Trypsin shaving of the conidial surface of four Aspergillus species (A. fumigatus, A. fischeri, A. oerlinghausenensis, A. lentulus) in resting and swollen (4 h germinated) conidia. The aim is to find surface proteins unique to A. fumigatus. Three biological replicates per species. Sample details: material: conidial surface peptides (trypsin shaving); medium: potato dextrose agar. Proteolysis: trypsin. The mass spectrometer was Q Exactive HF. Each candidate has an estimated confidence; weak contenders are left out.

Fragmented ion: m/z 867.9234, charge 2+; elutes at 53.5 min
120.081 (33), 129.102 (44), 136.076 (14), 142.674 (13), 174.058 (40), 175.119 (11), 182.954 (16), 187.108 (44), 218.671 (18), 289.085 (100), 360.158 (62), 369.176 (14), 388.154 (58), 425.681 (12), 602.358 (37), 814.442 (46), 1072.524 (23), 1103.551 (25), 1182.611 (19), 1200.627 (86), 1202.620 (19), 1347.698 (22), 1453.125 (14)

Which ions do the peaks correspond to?
mz,ion
602.358,y5
814.442,y7 +PD
1103.551,y10 +STT
1200.627,y11 +P
1347.698,y12 +F
174.058,b1 +[Acetyl]-M
289.085,b2 +D
388.154,b3 +V
129.102,y1-H2O
1182.611,y11-H2O
360.158,a3
120.081,immonium F

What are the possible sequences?
[Acetyl]-MDVFPSTTPDEAVRK - 99%

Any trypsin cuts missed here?
The count is 1, after R14.

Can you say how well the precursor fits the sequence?
The expected m/z is 867.9220, making the error +1.6 ppm.

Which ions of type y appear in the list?
y5, y7, y10, y11 and y12.